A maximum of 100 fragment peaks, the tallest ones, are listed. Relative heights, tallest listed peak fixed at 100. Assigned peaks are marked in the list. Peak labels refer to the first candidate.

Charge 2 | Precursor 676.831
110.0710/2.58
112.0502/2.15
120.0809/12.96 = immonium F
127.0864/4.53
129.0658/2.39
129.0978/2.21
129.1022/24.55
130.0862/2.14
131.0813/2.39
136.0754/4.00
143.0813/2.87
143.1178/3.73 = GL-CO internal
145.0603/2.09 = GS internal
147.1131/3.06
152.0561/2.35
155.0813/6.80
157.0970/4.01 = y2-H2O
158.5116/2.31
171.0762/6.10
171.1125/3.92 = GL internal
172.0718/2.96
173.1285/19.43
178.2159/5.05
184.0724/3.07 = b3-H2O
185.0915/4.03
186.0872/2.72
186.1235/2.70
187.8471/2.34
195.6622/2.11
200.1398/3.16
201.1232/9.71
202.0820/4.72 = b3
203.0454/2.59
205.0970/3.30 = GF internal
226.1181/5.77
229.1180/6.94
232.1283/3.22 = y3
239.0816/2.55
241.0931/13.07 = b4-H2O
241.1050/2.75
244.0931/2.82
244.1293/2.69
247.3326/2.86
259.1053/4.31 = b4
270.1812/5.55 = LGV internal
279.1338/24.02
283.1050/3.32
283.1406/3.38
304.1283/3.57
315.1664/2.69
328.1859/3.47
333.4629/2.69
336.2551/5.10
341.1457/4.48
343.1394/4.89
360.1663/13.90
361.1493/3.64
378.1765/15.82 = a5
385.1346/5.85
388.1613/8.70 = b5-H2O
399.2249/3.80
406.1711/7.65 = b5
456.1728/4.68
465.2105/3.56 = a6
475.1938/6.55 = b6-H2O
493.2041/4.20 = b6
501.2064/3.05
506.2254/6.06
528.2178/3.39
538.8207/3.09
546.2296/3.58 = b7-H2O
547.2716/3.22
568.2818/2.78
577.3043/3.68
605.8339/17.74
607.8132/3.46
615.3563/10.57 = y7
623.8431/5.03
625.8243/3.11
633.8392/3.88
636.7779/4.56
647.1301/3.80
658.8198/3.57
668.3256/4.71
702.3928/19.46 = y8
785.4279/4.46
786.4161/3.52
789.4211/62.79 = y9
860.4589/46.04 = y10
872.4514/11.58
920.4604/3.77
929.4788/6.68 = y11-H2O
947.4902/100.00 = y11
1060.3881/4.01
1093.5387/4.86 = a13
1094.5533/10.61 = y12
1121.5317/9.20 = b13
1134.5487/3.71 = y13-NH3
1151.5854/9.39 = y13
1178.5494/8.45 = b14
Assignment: GGSGFSASSGRGLGVG (very strong, 99%)
Modifications: none
Molecular formula: C55H89N19O21
Matched intensity: 54%
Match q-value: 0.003
Source protein: Keratin, type II cytoskeletal 5 (KRT5, P13647)
Measured neutral mass: 1351.647 Da
Order taken from the database: G1-S3, G10-L13, V15-G16

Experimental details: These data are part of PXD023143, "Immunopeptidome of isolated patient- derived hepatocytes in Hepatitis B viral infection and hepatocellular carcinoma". The biological source of the sample is Homo sapiens. Sample details: extract: HLA-I bound peptides (immunoprecipitation). These peptides were analyzed without prior protease digestion. Mass spectrometer: Orbitrap Fusion Lumos. Fragmentation method: HCD.